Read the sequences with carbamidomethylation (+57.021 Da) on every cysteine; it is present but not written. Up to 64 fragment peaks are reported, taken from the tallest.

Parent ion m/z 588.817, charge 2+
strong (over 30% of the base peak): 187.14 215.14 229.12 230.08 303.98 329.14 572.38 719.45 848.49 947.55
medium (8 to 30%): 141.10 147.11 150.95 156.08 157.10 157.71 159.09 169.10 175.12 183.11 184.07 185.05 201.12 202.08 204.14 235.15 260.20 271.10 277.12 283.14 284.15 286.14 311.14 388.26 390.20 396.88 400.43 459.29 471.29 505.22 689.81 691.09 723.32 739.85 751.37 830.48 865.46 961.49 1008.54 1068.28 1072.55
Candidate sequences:
- NDVEFLAQLK, 0.99
Mods: none
Formula: C53H85N13O17
Theoretical neutral mass: 1175.6186 Da
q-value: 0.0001
Protein's organism: Danio rerio
Measured neutral mass: 1175.619 Da
Annotated peaks: {"y1": 147.11, "int. VE-CO": 201.12, "a2": 202.08, "int. VE": 229.12, "b2": 230.08, "y2": 260.20, "int. EF": 277.12, "b3-H2O": 311.14, "b3": 329.14, "y3": 388.26, "int. EFL": 390.20, "y4": 459.29, "y5": 572.38, "y6": 719.45, "y7-H2O": 830.48, "y7": 848.49, "y8": 947.55}

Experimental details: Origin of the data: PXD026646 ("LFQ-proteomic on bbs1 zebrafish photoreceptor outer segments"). The sample material stems from Danio rerio. Protease: trypsin. Instrument used: Q Exactive HF. Fragmentation used: HCD.